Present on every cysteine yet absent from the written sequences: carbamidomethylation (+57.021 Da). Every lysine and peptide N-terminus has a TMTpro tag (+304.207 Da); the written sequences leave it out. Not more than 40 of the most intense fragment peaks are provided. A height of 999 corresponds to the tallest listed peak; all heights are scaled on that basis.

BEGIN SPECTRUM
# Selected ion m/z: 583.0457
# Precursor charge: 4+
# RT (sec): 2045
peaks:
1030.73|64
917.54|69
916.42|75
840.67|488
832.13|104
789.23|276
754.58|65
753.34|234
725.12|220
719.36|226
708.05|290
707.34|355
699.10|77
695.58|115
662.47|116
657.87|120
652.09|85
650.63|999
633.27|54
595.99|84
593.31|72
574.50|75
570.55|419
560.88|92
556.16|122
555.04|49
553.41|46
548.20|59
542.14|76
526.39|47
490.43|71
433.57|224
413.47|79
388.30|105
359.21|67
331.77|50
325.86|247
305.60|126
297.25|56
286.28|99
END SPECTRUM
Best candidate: QCCYNCGKPGHLAR, 99%
PTMs: only the fixed ones
Elemental formula: C85[13C]14H159N27[15N]4O27S3
Calculated mass: 2328.1535 Da
Matched intensity: 66%
Bond coverage: 12 of 13
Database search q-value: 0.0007
Taxon: Mus musculus
Cleavage: one end was not made by the enzyme
Order not shown by the fragments: G10-H11
Ions assigned: 325.86: y6++, 433.57: b1, 542.14: y7++, 553.41: y5, 570.55: y8++, 593.31: b2, 595.99: b6++, 633.27: y13+++, 650.63: y6 or y9++, 657.87: b11+++, 695.58: b12+++, 707.34: y10++, 719.36: b13+++, 753.34: b3, 789.23: y11++, 840.67: b8++, 916.42: b4, 1030.73: b5

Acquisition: Sample species: Mus musculus. Recorded for this sample: material: retina; mixed conditions: nine mouse strains at 4, 12 and 18 months, both sexes, plus pooled carrier channel. Cleavage enzyme: trypsin. Fragment spectra were generated by CID and measured on Orbitrap Eclipse. Expect fragment mass errors of up to 0.5 m/z.